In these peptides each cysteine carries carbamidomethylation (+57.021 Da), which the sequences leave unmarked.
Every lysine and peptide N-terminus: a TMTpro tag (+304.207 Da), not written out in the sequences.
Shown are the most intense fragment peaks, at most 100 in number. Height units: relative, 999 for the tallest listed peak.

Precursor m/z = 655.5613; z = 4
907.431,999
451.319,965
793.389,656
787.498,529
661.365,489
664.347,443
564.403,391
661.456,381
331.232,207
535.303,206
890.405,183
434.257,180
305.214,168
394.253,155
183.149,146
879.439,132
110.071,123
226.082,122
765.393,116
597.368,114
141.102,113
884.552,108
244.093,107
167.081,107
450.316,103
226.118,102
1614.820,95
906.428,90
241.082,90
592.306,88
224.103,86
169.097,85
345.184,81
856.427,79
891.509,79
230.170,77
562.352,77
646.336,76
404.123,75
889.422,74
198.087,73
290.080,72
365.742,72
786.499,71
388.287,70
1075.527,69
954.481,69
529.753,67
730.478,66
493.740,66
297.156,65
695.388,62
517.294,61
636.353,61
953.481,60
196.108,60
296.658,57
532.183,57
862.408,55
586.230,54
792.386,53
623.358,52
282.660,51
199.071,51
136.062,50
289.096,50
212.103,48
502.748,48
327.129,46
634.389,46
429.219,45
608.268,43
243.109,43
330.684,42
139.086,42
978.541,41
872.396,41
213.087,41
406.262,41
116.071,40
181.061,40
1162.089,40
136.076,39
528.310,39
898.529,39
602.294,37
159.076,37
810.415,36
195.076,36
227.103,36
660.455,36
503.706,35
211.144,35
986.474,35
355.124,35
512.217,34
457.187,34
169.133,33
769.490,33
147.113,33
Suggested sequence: ETEENPAGACENQGS[Phospho]PLK - 99%
Molecular formula: C93[13C]14H174N25[15N]4O42PS; Calculated mass: 2618.2181 Da; Share of listed intensity explained: 66%; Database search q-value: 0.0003; Source protein: SH3 and PX domains 2A (Sh3pxd2a, A0ABK0LP68); Order taken from the database: P6-A7, G8-S15
Fragment matches: int. PA-CO (141.102); int. PA (169.097); int. PL-CO (183.149); int. PL (211.144); int. NP (212.103); int. EN-H2O (226.082); int. PAG (226.118); int. NQ (243.109); int. EN (244.093); int. GAC (289.096); int. CE (290.080); int. PAGA (297.156); intact tag (305.214); y3++ (331.232); y4-H3PO4++ (365.742); y5-H3PO4++ (394.253); int. CEN (404.123); a1 (406.262); b1 (434.257); y1 (451.319); int. PAGAC (457.187); b2-H2O (517.294); int. CENQ (532.183); b2 (535.303); y2 (564.403); int. PAGACE (586.230); a3 (636.353); b3-H2O (646.336); y3 (661.456); b3 (664.347); y4-H3PO4 (730.478); a4 (765.393); y5-H3PO4 (787.498); b4 (793.389); a5 (879.439); b5-H2O (889.422); b5-NH3 (890.405); b5 (907.431); b6-H2O (986.474); b7 (1075.527); y13-H3PO4 (1614.820)

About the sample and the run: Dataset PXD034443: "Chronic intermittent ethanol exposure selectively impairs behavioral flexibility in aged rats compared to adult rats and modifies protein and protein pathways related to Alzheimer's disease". The origin of the sample is Rattus norvegicus. Proteolysis was carried out with trypsin. Note that the instrument was Q Exactive HF.